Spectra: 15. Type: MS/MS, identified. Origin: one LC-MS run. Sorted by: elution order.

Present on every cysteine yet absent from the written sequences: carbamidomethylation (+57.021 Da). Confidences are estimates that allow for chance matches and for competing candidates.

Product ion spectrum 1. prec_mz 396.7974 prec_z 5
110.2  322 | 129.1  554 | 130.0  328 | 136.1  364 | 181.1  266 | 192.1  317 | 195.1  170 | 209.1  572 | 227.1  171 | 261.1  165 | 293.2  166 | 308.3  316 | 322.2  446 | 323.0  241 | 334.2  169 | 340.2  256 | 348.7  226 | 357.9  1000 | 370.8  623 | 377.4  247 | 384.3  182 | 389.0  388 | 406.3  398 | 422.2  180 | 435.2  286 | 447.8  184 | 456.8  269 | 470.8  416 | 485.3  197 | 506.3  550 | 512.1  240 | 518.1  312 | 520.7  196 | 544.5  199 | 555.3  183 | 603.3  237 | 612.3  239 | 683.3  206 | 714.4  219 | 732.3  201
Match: AHGRYEPEAGHRFNPNK
How sure: 0.99
Annotation: 110.2 -> imm H | 129.1 -> y(1)-H2O | 136.1 -> imm Y | 181.1 -> a(2) | 209.1 -> b(2) | 261.1 -> y(2) | 293.2 -> b(5)²⁺ | 340.2 -> y(3)-H2O | 357.9 -> b(6)²⁺ or y(3) | 406.3 -> b(7)²⁺ | 422.2 -> b(4) | 456.8 -> y(7)²⁺ | 470.8 -> b(8)²⁺ | 485.3 -> y(8)²⁺ | 506.3 -> b(9)²⁺ | 520.7 -> y(9)²⁺ | 603.3 -> b(11)²⁺ | 612.3 -> b(16)³⁺ | 714.4 -> b(6)

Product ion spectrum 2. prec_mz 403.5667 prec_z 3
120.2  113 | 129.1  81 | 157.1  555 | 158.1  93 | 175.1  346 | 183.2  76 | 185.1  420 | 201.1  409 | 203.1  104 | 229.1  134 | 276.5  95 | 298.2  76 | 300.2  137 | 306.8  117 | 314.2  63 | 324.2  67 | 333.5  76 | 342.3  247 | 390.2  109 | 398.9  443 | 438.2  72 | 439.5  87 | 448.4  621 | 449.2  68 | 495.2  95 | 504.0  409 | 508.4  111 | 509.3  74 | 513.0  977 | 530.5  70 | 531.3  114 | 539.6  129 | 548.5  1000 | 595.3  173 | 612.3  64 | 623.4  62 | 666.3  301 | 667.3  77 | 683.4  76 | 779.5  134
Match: LAEVLASGHRR
How sure: 0.99
Annotation: 157.1 -> a(2) or y(1)-H2O | 175.1 -> y(1) | 185.1 -> b(2) | 306.8 -> y(5)²⁺ | 314.2 -> b(3) | 342.3 -> y(6)²⁺ or y(9)³⁺ | 398.9 -> y(7)²⁺ | 439.5 -> y(8)-H2O²⁺ or b(9)²⁺ | 448.4 -> y(8)²⁺ | 513.0 -> y(9)²⁺ | 548.5 -> y(10)²⁺ | 595.3 -> y(5)-NH3 | 612.3 -> y(5) | 683.4 -> y(6) | 779.5 -> y(7)-NH3

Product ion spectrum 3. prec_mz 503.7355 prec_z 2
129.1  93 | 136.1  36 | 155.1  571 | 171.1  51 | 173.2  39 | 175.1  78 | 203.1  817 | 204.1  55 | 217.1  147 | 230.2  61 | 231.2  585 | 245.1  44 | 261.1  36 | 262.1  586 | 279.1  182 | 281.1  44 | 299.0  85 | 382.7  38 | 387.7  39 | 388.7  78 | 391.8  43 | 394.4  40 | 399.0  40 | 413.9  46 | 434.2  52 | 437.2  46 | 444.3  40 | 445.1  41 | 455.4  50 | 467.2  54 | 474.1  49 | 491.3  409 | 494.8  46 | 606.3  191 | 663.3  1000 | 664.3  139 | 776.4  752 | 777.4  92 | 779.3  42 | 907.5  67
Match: VMIGDGGDSR
How sure: 0.99
Annotation: 175.1 -> y(1) | 203.1 -> a(2) | 231.2 -> b(2) | 245.1 -> y(2)-NH3 | 262.1 -> y(2) | 388.7 -> y(8)²⁺ | 434.2 -> y(4) | 491.3 -> y(5) | 494.8 -> precursor-H2O²⁺ | 606.3 -> y(6) | 663.3 -> y(7) | 664.3 -> y(7) M+1 | 776.4 -> y(8) | 777.4 -> y(8) M+1 | 907.5 -> y(9)

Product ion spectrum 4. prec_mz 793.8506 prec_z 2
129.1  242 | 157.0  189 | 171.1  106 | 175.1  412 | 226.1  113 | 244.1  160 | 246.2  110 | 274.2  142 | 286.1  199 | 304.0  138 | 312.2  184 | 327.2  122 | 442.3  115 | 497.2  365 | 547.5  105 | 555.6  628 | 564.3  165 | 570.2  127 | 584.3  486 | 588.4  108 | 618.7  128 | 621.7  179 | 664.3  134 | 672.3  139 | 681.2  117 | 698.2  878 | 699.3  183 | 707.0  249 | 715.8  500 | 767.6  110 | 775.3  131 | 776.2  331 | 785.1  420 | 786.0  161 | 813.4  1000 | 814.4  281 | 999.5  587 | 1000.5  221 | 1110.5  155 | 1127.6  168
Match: GVSTDQWDNSGGAHR
How sure: 0.99
Annotation: 129.1 -> a(2) | 157.0 -> b(2) | 175.1 -> y(1) | 226.1 -> b(3)-H2O | 244.1 -> b(3) | 312.2 -> y(2) | 327.2 -> b(4)-H2O | 442.3 -> b(5)-H2O | 497.2 -> y(5) | 564.3 -> y(10)²⁺ | 570.2 -> b(6)-H2O | 584.3 -> y(6) | 588.4 -> b(6) | 621.7 -> y(11)²⁺ | 672.3 -> y(12)²⁺ | 681.2 -> y(7)-NH3 | 698.2 -> y(7) | 699.3 -> y(7) M+1 | 707.0 -> b(14)²⁺ or y(13)-H2O²⁺ | 715.8 -> y(13)²⁺ | 785.1 -> precursor-H2O²⁺ | 813.4 -> y(8) | 814.4 -> y(8) M+1 | 999.5 -> y(9) | 1000.5 -> y(9) M+1 | 1110.5 -> y(10)-NH3 | 1127.6 -> y(10)

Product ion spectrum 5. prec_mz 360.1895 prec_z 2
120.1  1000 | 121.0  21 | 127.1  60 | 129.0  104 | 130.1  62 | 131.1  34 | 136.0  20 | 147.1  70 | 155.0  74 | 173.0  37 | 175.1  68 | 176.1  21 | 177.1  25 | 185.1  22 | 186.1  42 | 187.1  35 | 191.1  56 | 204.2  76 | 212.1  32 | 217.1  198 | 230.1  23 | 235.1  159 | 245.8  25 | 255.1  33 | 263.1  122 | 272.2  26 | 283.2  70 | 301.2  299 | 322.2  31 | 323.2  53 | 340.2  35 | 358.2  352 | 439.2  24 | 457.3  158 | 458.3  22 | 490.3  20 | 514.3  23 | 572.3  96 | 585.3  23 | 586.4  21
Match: FDVGPGK
How sure: 0.99
Annotation: 129.0 -> y(1)-H2O | 147.1 -> y(1) | 204.2 -> y(2) | 235.1 -> a(2) | 263.1 -> b(2) | 283.2 -> y(3)-H2O | 301.2 -> y(3) | 340.2 -> y(4)-H2O | 358.2 -> y(4) | 457.3 -> y(5) | 458.3 -> y(5) M+1 | 572.3 -> y(6)

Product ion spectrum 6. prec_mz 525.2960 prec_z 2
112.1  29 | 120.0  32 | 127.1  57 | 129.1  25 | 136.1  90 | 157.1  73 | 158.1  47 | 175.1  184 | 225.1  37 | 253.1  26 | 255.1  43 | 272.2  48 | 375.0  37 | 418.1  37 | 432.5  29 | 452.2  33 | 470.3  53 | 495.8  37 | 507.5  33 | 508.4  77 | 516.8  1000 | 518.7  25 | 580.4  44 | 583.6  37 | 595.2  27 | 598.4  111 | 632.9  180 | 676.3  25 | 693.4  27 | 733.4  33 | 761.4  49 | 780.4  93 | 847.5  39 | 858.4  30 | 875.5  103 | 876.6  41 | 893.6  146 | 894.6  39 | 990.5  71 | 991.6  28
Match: RLSIQYNR
How sure: 0.99
Annotation: 129.1 -> a(1) | 136.1 -> imm Y | 157.1 -> y(1)-H2O | 175.1 -> y(1) | 272.2 -> y(2)-NH3 | 452.2 -> y(3) | 470.3 -> b(4) | 598.4 -> b(5) | 676.3 -> y(5)-NH3 | 693.4 -> y(5) | 733.4 -> a(6) | 761.4 -> b(6) | 780.4 -> y(6) | 847.5 -> a(7) | 858.4 -> b(7)-NH3 | 875.5 -> b(7) | 893.6 -> y(7) | 894.6 -> y(7) M+1

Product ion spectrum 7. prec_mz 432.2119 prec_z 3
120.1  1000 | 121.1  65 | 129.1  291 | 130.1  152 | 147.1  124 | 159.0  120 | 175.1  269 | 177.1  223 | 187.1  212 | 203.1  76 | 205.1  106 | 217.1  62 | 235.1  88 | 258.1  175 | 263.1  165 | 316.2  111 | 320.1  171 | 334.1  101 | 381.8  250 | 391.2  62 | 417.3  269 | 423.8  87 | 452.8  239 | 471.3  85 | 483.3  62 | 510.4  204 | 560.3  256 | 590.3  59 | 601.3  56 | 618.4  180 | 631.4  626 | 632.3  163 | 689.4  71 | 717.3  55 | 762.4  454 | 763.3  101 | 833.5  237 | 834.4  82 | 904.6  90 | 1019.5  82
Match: AGFDAAMAEQKR
How sure: 0.99
Annotation: 120.1 -> imm F | 129.1 -> b(2) | 175.1 -> y(1) | 258.1 -> b(3)-H2O or b(6)-H2O²⁺ | 316.2 -> y(5)²⁺ | 381.8 -> y(6)²⁺ | 391.2 -> b(4) | 417.3 -> y(7)²⁺ | 423.8 -> b(9)-H2O²⁺ | 452.8 -> y(8)²⁺ | 510.4 -> y(9)²⁺ | 560.3 -> y(4) | 631.4 -> y(5) | 632.3 -> y(5) M+1 | 717.3 -> b(8)-H2O | 762.4 -> y(6) | 763.3 -> y(6) M+1 | 833.5 -> y(7) | 834.4 -> y(7) M+1 | 904.6 -> y(8) | 1019.5 -> y(9)

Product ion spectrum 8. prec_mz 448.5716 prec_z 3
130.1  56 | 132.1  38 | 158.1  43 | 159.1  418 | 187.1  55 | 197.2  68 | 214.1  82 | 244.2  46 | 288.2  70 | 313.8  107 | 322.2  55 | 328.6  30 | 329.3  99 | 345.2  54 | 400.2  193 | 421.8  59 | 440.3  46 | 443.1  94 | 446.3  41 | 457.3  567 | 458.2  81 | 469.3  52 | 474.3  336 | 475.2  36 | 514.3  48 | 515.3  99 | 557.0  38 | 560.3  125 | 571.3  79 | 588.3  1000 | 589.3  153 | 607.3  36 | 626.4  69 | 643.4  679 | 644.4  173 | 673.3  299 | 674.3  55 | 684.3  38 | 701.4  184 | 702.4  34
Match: RMGENIWGRPK
How sure: 0.99
Annotation: 130.1 -> y(1)-NH3 | 159.1 -> imm W | 244.2 -> y(2) | 288.2 -> b(2) | 322.2 -> y(5)²⁺ | 345.2 -> b(3) | 400.2 -> y(3) | 440.3 -> y(4)-NH3 | 446.3 -> a(4) | 457.3 -> y(4) | 458.2 -> y(4) M+1 | 474.3 -> b(4) | 475.2 -> b(4) M+1 | 560.3 -> a(5) | 571.3 -> b(5)-NH3 | 588.3 -> b(5) | 589.3 -> b(5) M+1 | 626.4 -> y(5)-NH3 | 643.4 -> y(5) | 644.4 -> y(5) M+1 | 673.3 -> a(6) | 684.3 -> b(6)-NH3 | 701.4 -> b(6) | 702.4 -> b(6) M+1

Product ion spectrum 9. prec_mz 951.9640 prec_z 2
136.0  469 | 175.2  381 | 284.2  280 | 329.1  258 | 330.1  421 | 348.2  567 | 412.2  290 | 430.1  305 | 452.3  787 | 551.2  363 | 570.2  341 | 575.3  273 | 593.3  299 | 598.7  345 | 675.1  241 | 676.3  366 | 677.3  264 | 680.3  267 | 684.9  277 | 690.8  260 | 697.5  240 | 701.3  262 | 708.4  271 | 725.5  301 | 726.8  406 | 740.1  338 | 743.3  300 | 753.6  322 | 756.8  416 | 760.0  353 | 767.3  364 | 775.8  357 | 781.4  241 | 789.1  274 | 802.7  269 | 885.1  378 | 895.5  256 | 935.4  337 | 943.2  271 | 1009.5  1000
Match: YTTAGVTTVNSQEVGGYR
How sure: 0.90
Annotation: 175.2 -> y(1) | 348.2 -> b(3)-H2O | 452.3 -> y(4) | 551.2 -> y(5) | 575.3 -> b(6)-H2O | 593.3 -> b(6) | 676.3 -> b(7)-H2O | 680.3 -> y(6) | 895.5 -> y(8) | 943.2 -> precursor-H2O²⁺ | 1009.5 -> y(9)

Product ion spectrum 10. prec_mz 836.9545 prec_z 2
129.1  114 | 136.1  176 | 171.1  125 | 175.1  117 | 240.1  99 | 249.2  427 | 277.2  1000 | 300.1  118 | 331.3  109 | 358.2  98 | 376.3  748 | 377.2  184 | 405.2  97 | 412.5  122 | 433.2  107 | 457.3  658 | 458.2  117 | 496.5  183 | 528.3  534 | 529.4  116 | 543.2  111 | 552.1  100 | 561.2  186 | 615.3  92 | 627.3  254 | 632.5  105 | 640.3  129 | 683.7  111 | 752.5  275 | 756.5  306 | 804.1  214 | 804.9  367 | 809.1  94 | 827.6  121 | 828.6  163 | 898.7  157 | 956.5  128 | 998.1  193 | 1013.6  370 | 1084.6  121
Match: YLVVGGAGSLEVAPGQR
How sure: 0.99
Annotation: 175.1 -> y(1) | 249.2 -> a(2) | 277.2 -> b(2) | 358.2 -> b(3)-H2O | 376.3 -> b(3) | 377.2 -> b(3) M+1 | 457.3 -> y(4) | 458.2 -> y(4) M+1 | 528.3 -> y(5) | 529.4 -> y(5) M+1 | 627.3 -> y(6) | 756.5 -> y(7) | 956.5 -> y(9) | 1013.6 -> y(10) | 1084.6 -> y(11)

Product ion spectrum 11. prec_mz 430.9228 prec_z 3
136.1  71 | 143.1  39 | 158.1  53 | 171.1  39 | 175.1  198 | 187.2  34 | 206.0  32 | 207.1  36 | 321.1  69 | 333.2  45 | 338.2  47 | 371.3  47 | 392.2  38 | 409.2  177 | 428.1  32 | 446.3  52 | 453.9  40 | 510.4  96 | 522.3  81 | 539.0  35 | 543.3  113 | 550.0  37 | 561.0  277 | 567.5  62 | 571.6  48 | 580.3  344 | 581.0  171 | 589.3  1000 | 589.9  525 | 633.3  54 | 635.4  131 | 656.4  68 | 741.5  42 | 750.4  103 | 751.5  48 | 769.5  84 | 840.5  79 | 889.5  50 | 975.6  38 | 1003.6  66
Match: IGTIRDLIAYR
How sure: 0.95
Annotation: 136.1 -> imm Y | 143.1 -> a(2) | 158.1 -> y(1)-NH3 | 171.1 -> b(2) | 175.1 -> y(1) | 321.1 -> y(2)-NH3 | 338.2 -> y(2) | 392.2 -> y(3)-NH3 | 409.2 -> y(3) | 453.9 -> y(7)²⁺ | 510.4 -> y(8)²⁺ | 522.3 -> y(4) | 550.0 -> b(10)-H2O²⁺ | 561.0 -> y(9)²⁺ | 580.3 -> y(10)-H2O²⁺ | 589.3 -> y(10)²⁺ | 635.4 -> y(5) | 656.4 -> b(6) | 750.4 -> y(6) | 769.5 -> b(7) | 889.5 -> y(7)-NH3

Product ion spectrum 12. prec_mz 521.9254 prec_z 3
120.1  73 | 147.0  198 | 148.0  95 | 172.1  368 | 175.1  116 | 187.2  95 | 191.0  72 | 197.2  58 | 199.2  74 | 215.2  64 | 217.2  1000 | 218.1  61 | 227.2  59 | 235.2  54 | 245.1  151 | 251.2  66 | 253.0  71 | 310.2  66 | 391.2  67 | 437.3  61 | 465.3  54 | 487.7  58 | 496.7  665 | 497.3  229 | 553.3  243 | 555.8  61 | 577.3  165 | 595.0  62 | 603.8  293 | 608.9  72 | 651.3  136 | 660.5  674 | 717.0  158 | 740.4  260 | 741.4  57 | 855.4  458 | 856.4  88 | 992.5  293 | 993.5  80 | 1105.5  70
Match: MILTLHDYWSER
How sure: 0.99
Annotation: 175.1 -> y(1) | 217.2 -> a(2) | 227.2 -> b(2)-H2O | 245.1 -> b(2) | 391.2 -> y(3) | 487.7 -> y(7)-H2O²⁺ | 496.7 -> y(7)²⁺ | 553.3 -> y(8)²⁺ | 577.3 -> y(4) | 603.8 -> y(9)²⁺ | 651.3 -> y(10)-H2O²⁺ | 660.5 -> y(10)²⁺ | 717.0 -> y(11)²⁺ | 740.4 -> y(5) | 741.4 -> y(5) M+1 | 855.4 -> y(6) | 856.4 -> y(6) M+1 | 992.5 -> y(7) | 993.5 -> y(7) M+1 | 1105.5 -> y(8)

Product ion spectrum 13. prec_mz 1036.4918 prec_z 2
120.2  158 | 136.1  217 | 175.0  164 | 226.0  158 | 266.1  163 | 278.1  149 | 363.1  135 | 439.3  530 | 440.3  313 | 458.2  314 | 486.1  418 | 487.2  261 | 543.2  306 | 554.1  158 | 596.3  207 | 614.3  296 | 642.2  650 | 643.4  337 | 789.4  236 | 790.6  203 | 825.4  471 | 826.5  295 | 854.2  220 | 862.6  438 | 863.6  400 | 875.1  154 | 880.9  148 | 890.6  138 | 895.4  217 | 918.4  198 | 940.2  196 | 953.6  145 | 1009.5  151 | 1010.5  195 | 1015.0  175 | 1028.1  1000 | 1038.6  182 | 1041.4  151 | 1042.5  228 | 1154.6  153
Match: GYGAHGVFELTDSLADYTR
How sure: 0.99
Annotation: 120.2 -> imm F | 136.1 -> imm Y | 175.0 -> y(1) | 278.1 -> b(3) | 439.3 -> y(3) | 458.2 -> a(5) | 486.1 -> b(5) | 543.2 -> b(6) | 554.1 -> y(4) | 614.3 -> a(7) | 642.2 -> b(7) | 643.4 -> b(7) M+1 | 789.4 -> b(8) | 825.4 -> y(7) | 826.5 -> y(7) M+1 | 862.6 -> y(15)²⁺ | 918.4 -> b(9) | 1041.4 -> y(9) | 1154.6 -> y(10)

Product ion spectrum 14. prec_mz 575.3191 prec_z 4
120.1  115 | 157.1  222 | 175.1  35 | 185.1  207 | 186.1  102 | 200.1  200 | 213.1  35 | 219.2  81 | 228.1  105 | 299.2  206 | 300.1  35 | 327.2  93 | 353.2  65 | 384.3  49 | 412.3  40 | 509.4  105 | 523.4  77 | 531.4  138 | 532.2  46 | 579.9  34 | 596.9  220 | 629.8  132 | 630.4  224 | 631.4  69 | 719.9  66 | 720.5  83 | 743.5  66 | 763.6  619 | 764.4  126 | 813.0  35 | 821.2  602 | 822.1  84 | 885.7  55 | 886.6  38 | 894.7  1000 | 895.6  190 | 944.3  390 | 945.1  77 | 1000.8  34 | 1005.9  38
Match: LANLVFDSGFRPTHIVGIWR
How sure: 0.99
Annotation: 120.1 -> imm F | 157.1 -> a(2) or y(1)-H2O | 175.1 -> y(1) | 185.1 -> b(2) | 299.2 -> b(3) | 384.3 -> a(4) | 412.3 -> b(4) | 509.4 -> y(13)³⁺ | 531.4 -> y(4) | 532.2 -> y(4) M+1 | 596.9 -> y(15)³⁺ | 629.8 -> y(16)³⁺ | 630.4 -> y(5) | 631.4 -> y(5) M+1 | 719.9 -> y(12)²⁺ | 743.5 -> y(6) | 763.6 -> y(13)²⁺ | 821.2 -> y(14)²⁺ | 894.7 -> y(15)²⁺ | 944.3 -> y(16)²⁺ | 1000.8 -> y(17)²⁺

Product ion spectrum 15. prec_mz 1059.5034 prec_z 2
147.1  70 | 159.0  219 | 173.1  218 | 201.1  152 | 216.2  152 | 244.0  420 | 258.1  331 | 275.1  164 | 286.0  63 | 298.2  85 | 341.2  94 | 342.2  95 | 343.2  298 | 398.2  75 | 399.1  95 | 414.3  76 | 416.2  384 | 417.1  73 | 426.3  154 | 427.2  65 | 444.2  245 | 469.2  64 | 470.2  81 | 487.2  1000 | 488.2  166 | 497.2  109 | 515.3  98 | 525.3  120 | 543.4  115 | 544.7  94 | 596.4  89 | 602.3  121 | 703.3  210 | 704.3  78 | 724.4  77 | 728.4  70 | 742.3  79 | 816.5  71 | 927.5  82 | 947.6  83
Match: TVGWVAQWNEMITDPDQK
How sure: 0.99
Annotation: 147.1 -> y(1) | 159.0 -> imm W | 173.1 -> a(2) | 201.1 -> b(2) | 258.1 -> b(3) | 275.1 -> y(2) | 416.2 -> a(4) | 426.3 -> b(4)-H2O | 444.2 -> b(4) | 469.2 -> y(4)-H2O | 470.2 -> y(4)-NH3 | 487.2 -> y(4) | 488.2 -> y(4) M+1 | 515.3 -> a(5) | 525.3 -> b(5)-H2O | 543.4 -> b(5) | 596.4 -> b(6)-H2O | 602.3 -> y(5) | 703.3 -> y(6) | 704.3 -> y(6) M+1 | 724.4 -> b(7)-H2O | 742.3 -> b(7) | 816.5 -> y(7) | 947.6 -> y(8)

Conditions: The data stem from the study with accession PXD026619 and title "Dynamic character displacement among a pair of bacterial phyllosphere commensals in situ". The study covers Rhizobium sp. Leaf68 and Sphingomonas sp. Leaf257. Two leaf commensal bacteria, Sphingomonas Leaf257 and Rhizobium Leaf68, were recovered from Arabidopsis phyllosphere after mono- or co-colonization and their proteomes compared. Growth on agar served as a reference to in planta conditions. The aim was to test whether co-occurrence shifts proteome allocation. Digestion of the proteins employed trypsin. Run on Orbitrap Fusion, fragmented with HCD. Fragments were measured at unit resolution, so match them within 0.5 m/z.